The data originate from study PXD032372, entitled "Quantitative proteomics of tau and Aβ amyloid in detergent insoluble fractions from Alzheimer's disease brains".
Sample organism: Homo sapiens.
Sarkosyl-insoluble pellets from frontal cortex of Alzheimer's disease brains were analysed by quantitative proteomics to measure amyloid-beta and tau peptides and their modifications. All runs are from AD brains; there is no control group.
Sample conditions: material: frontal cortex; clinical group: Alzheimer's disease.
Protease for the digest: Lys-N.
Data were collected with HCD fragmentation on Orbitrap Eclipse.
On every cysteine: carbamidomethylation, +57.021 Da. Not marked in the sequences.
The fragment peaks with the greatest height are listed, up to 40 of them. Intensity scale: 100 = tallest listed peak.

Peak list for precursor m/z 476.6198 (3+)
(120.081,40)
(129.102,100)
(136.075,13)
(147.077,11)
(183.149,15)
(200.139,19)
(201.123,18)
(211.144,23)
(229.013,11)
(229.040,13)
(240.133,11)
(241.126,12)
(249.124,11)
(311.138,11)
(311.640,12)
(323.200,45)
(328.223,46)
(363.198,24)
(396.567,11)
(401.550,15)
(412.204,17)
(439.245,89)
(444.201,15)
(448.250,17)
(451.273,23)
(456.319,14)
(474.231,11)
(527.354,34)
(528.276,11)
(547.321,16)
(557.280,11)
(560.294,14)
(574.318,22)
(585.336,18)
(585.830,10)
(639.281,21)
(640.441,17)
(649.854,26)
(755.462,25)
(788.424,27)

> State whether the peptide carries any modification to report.
The answer is no.

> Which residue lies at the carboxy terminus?
Residue: valine (V).

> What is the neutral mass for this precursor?
Evaluating 3 × (m/z − 1.00728) gives 1426.838 Da.

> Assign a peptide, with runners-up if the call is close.
KKTSEVDLAKPLV [99%]

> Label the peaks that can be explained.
{"b2²⁺": 129.10, "y3": 328.22, "y4": 456.32, "y5": 527.35, "b5": 574.32, "y6": 640.44, "y7": 755.46, "b7": 788.42}

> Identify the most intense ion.
You are looking at b2²⁺ at m/z 129.102, which corresponds to the first 2 residues (KK), charge 2+.